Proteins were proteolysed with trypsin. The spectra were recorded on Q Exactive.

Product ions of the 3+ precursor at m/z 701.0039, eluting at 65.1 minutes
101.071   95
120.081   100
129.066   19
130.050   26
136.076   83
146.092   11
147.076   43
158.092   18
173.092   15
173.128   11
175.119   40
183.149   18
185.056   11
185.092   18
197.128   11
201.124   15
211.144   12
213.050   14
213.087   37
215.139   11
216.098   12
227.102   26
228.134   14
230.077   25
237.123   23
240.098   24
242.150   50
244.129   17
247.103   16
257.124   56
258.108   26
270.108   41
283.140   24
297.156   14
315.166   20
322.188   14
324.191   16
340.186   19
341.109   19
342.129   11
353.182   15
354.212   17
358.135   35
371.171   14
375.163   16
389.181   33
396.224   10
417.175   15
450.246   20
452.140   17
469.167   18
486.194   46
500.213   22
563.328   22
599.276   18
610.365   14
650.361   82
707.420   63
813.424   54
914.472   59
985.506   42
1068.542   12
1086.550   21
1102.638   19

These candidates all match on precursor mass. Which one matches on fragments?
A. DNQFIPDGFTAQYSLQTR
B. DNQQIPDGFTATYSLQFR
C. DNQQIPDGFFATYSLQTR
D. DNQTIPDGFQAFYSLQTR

It's B: DNQQIPDGFTATYSLQFR. Matches among the b and y ions: 3 for A, 13 for B, 6 for C and 5 for D.

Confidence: 0.99
Fragment assignments:
imm(Q): 101.071
imm(F): 120.081
imm(Y): 136.076
y1-NH3: 158.092
TA internal: 173.092
SL-CO internal: 173.128
y1: 175.119
IP-CO internal: 183.149
PD-CO internal: 185.092
SL internal: 201.124
IP internal: 211.144
b2-NH3: 213.050
PD internal: 213.087
b2: 230.077
QI internal: 242.150
QQ internal: 257.124
PDG internal: 270.108
y2: 322.188
b3-NH3: 341.109
b3: 358.135
PDGF internal: 417.175
y3: 450.246
b4-NH3: 469.167
b4: 486.194
y4: 563.328
b5: 599.276
y5: 650.361
y6: 813.424
y7: 914.472
y8: 985.506
y9-H2O: 1068.542
y9: 1086.550